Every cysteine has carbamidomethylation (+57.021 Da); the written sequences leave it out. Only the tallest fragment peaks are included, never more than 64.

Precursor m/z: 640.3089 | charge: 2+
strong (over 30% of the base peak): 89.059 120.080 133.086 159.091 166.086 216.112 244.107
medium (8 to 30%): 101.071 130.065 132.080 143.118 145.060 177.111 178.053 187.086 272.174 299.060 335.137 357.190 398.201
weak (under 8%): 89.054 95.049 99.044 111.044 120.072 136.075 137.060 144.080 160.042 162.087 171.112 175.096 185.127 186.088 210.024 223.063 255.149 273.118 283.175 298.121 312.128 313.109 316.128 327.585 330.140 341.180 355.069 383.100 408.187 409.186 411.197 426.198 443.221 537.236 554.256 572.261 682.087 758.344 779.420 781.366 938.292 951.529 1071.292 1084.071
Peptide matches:
* SGQGLEWIGWF, probability 99%
Theoretical neutral mass: 1278.6033 Da
Error: -0.1 ppm
Cleavages seen: 8 of 10
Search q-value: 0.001
Residues the ladder does not order: S1-G2, G9-W10
Explained peaks: {"166.086": "y1+", "409.186": "y3+", "145.060": "b2+", "273.118": "b3+", "330.140": "b4+", "443.221": "b5+", "572.261": "b6+", "758.344": "b7+", "312.128": "b4-H2O+", "426.198": "b5-NH3+", "554.256": "b6-H2O+", "357.190": "int. WIG", "101.071": "immonium Q", "120.080": "immonium F", "159.091": "immonium W"}

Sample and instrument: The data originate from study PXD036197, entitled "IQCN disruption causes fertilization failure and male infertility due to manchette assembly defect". Origin (species): Mus musculus. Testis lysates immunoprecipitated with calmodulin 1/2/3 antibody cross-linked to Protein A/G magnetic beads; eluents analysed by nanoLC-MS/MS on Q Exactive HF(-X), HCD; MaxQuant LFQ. Sample conditions: strain: C57BL/6J; material: testis; time: 8 weeks of age; extract: calmodulin immunoprecipitation eluate. Protein cleavage by trypsin. MS/MS acquired on Q Exactive HF. Note that fragments of known charge are reported as if singly charged.